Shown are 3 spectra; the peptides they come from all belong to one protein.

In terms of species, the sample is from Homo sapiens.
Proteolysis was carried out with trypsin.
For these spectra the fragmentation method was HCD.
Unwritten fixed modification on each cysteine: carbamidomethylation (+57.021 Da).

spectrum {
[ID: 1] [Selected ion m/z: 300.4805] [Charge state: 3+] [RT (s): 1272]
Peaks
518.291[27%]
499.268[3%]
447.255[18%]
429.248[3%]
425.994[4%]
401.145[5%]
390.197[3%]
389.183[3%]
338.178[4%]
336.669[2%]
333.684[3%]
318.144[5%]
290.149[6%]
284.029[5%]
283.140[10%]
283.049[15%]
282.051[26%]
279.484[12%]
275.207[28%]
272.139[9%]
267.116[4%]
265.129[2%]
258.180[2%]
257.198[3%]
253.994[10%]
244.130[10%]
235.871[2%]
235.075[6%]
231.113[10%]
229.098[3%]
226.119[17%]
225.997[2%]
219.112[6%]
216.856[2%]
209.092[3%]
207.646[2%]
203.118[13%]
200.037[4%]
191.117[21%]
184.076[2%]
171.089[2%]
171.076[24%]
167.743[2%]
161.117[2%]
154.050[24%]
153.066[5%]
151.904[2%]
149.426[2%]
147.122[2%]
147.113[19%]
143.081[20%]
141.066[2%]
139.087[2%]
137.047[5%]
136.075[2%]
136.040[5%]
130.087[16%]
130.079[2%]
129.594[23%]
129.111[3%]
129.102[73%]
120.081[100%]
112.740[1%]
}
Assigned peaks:
147.113  y1
275.207  y2
447.255  y4
518.291  y5
235.075  b2
129.102  y1-18
130.087  y1-17
257.198  y2-18
258.180  y2-17
129.594  y2-17^2+
429.248  y4-18
171.076  b2-64
318.144  b3-64
389.183  b4-64
120.081  imm F
Top candidate: SM[+15.9949]FAGDKK, probability 98%

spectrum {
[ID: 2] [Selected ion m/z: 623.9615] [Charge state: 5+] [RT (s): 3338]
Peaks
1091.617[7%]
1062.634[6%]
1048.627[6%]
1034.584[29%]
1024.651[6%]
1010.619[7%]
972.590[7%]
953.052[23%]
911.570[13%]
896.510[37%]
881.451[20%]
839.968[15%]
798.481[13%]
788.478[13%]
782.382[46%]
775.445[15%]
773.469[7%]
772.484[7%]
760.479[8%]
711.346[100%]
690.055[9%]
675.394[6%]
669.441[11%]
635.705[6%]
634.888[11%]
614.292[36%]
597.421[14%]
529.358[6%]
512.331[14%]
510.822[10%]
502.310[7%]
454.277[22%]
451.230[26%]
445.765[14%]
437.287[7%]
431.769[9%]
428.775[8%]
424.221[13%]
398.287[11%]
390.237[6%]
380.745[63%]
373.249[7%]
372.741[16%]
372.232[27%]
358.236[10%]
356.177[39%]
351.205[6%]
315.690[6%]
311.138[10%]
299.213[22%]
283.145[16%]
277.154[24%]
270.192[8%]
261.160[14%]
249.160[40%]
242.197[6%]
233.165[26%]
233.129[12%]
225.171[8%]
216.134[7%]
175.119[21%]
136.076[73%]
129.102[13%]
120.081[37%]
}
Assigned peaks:
175.119  y1
451.230  y3
614.292  y4
711.346  y5
356.177  y5^2+
782.382  y6
881.451  y7
775.445  y13^2+
839.968  y14^2+
896.510  y15^2+
953.052  y16^2+
635.705  y16^3+
1034.584  y17^2+
690.055  y17^3+
270.192  b2
398.287  b3
512.331  b4
788.478  b6
1048.627  b8
242.197  a2
760.479  a6
216.134  int SK
233.165  int FL-28
249.160  int LY-28
261.160  int FL
277.154  int LY
283.145  int YF-28
311.138  int YF
390.237  int LYL
424.221  int LYF
120.081  imm F
136.076  imm Y
Top candidate: RLKNLYFLYLIELRALSKVAPYFER, probability 99%

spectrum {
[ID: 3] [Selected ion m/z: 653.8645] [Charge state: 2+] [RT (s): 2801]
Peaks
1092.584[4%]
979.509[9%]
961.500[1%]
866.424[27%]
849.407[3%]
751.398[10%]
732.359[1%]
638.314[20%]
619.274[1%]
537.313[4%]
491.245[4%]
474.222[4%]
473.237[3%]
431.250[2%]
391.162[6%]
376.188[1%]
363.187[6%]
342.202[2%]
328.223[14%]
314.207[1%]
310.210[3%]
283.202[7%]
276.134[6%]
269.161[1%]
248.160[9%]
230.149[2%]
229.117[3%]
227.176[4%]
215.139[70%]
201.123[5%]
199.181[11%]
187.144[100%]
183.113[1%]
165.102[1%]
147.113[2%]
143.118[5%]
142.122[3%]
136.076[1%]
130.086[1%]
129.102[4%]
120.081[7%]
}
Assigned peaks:
147.113  y1
248.160  y2
363.187  y3
491.245  y4
638.314  y5
751.398  y6
866.424  y7
979.509  y8
1092.584  y9
215.139  b2
328.223  b3
129.102  y1-18
130.086  y1-17
230.149  y2-18
473.237  y4-18
474.222  y4-17
961.500  y8-18
310.210  b3-18
187.144  a2
199.181  int LL-28
201.123  int LN[+0.9840]-28
227.176  int LL
229.117  int LN[+0.9840]
276.134  int FQ
342.202  int LLN[+0.9840]
376.188  int N[+0.9840]IF
391.162  int FQD
120.081  imm F
Top candidate: TLLLN[+0.9840]IFQDTK, probability 99%

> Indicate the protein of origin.
ERO1-like protein beta (ERO1B, Q86YB8).

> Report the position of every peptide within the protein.
RLKNLYFLYLIELRALSKVAPYFER (299-323), TLLLNIFQDTK (341-351), SMFAGDKK (361-368).

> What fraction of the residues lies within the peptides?
44/467 residues (9%).